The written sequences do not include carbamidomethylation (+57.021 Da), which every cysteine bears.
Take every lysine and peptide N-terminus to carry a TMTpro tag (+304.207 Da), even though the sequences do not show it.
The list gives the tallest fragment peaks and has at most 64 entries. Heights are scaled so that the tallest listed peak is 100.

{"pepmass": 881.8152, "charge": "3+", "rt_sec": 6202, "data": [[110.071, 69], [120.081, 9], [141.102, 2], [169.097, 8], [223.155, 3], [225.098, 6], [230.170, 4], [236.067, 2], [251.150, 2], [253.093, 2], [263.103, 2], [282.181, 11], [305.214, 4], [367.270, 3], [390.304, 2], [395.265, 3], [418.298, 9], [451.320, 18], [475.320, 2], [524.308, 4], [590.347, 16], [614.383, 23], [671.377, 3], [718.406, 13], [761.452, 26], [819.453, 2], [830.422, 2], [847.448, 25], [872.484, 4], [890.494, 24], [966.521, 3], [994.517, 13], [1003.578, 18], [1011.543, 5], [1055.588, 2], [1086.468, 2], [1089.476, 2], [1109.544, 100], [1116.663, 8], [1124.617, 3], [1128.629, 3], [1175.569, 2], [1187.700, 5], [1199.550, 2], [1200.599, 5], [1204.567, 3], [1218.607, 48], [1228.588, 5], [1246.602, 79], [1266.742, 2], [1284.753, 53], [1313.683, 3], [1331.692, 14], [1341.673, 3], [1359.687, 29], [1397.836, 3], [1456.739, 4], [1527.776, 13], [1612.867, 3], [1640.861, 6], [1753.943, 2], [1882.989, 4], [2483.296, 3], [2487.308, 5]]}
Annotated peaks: {"imm(H)": 110.071, "imm(F)": 120.081, "int. PA-CO": 141.102, "int. PA": 169.097, "int. HL-CO": 223.155, "int. DH-CO": 225.098, "int. HL": 251.150, "int. DH": 253.093, "int. FD": 263.103, "int. LPA": 282.181, "intact tag": 305.214, "a1": 390.304, "int. LPAL": 395.265, "b1": 418.298, "y1": 451.320, "b2": 475.320, "int. PALLE": 524.308, "b3": 590.347, "y2": 614.383, "int. PALLEF": 671.377, "b4": 718.406, "y3": 761.452, "a5": 819.453, "b5-NH3": 830.422, "b5": 847.448, "y4-H2O": 872.484, "y4": 890.494, "a6": 966.521, "b6": 994.517, "y5": 1003.578, "b7": 1109.544, "y6": 1116.663, "y7": 1187.700, "a8": 1218.607, "b8-H2O": 1228.588, "b8": 1246.602, "y8-H2O": 1266.742, "y8": 1284.753, "a9": 1331.692, "b9-H2O": 1341.673, "b9": 1359.687, "y9": 1397.836, "b10": 1456.739, "b11": 1527.776, "a12": 1612.867, "b12": 1640.861, "b13": 1753.943, "b14": 1882.989}
Match: IGDQEFDHLPALLEFYK
Certainty: near certain
Theoretical neutral mass: 2642.4241 Da | Error: -0.1 ppm | Cleavages seen: 16 of 16 | Protein match: Crk-like protein (Crkl, Q5U2U2) | Precursor neutral mass: 2642.424 Da | Order not shown by the fragments: none

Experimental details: Biological source: Rattus norvegicus. Recorded for this sample: material: hippocampus; time: young adult (8 weeks old at start); tmt mix: ethanol gavage and water gavage rats; fraction: 4. The peptides result from digestion with trypsin. What were the spectra measured on? Q Exactive HF.